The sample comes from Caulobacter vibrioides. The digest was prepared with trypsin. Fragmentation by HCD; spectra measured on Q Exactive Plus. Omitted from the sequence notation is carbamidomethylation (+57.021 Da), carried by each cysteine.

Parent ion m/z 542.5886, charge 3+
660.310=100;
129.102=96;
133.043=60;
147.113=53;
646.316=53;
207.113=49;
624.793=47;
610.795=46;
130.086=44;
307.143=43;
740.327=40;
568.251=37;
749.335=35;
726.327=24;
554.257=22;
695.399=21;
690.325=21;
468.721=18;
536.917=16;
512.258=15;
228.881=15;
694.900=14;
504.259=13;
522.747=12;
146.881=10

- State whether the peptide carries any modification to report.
  No, nothing to report.

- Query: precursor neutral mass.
  1624.744 Da, calculated as (m/z − 1.00728) × 3.

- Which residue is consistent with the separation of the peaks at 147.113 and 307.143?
  Measured gap 160.030 versus residue mass 160.031: a match to cysteine (C) with carbamidomethylation.

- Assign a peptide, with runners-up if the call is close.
  RYPSGEERCIACK 99%

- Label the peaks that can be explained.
  129.102 → y1-H2O
130.086 → y1-NH3
133.043 → immonium C(cam)
147.113 → y1
307.143 → y2
468.721 → y7 2+
504.259 → b4
536.917 → prec-NH3 3+
568.251 → b9 2+
624.793 → b10 2+
660.310 → b11 2+
690.325 → b6
726.327 → y12-H2O 2+
740.327 → b12 2+